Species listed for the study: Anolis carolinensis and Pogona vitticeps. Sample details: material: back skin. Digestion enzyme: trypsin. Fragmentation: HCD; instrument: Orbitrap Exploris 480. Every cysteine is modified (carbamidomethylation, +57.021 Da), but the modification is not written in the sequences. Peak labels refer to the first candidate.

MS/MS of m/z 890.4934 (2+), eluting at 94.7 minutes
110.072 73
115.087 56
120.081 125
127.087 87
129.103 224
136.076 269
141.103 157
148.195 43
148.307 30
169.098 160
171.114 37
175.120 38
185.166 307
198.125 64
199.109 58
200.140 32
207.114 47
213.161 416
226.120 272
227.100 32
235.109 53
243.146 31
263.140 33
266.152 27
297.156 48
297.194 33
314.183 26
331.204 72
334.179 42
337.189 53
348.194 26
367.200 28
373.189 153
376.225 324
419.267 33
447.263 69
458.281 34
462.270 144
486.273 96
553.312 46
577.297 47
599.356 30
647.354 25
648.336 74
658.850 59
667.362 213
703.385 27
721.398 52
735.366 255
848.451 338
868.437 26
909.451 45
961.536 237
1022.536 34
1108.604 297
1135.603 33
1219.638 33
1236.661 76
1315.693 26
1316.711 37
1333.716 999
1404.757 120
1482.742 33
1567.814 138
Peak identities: [(175.120, "y1"), (462.270, "y4"), (577.297, "y5"), (648.336, "y6"), (735.366, "y7"), (848.451, "y8"), (961.536, "y9"), (1108.604, "y10"), (1236.661, "y11"), (1333.716, "y12"), (667.362, "y12^2"), (1404.757, "y13"), (1567.814, "y14"), (213.161, "b2"), (376.225, "b3"), (447.263, "b4"), (1219.638, "y11-NH3"), (658.850, "y12-NH3^2"), (185.166, "a2"), (419.267, "a4"), (141.103, "AP-CO internal"), (169.098, "AP internal"), (198.125, "PQ-CO internal"), (207.114, "YA-CO internal"), (226.120, "PQ internal"), (235.109, "YA internal"), (263.140, "VY internal"), (297.156, "APQ internal"), (334.179, "VYA internal"), (373.189, "PQF internal"), (486.273, "PQFI internal"), (599.356, "PQFIL internal"), (120.081, "Imm-F"), (136.076, "Imm-Y")]
Suggested sequence: IVYAPQFILSADSLSR
Assignment confidence: 0.99
Modifications: none
Elemental formula: C82H130N20O24
Calculated mass: 1778.9567 Da
Intensity explained: 81%
Bonds covered: 12 of 15
Protein: Collagen alpha-3(VI) chain isoform X2 (COL6A3, A0A6J0UD58)
Taxon: Pogona vitticeps
Precursor neutral mass: 1778.972 Da
Residues whose order the peaks leave open: I1-V2, S13-S15